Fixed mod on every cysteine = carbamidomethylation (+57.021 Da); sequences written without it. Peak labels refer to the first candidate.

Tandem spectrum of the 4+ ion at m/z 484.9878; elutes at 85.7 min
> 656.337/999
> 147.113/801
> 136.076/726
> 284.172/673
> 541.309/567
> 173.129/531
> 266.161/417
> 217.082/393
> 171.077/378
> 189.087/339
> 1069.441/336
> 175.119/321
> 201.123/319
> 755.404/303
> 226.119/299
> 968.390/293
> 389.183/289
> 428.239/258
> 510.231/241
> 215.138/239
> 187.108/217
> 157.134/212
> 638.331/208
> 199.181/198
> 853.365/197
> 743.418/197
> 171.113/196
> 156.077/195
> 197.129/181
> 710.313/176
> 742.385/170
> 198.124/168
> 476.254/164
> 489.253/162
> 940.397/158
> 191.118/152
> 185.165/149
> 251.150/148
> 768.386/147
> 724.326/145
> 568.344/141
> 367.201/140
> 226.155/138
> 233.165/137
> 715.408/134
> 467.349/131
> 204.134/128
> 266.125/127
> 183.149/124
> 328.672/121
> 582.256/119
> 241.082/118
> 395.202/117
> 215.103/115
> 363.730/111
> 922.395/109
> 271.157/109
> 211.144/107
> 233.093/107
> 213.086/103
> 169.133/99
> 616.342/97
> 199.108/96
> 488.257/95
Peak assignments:
147.113  y1 +K
284.172  y2 +H
541.309  y5 +GSI
271.157  y5++
656.337  y6 +D
328.672  y6++
755.404  y7 +V
217.082  b2 +TD
582.256  b5 +EVH
710.313  b6 +Q
940.397  b8 +TE
1069.441  b9 +E
266.161  y2-H2O
638.331  y6-H2O
922.395  b8-H2O
189.087  a2
395.202  internal GSIH
Putative IDs: {"TDEVHQTEELVDGSIHK": "99%"}
Modified residues: none | Share of listed intensity explained: 39% | Bond coverage: 10 of 16 | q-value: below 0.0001 | Neutral mass: 1935.922 Da

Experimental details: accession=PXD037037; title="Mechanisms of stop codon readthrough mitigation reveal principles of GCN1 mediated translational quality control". The study covers Caenorhabditis elegans and Homo sapiens. Digestion protease: trypsin. Data were collected with HCD fragmentation on Q Exactive HF.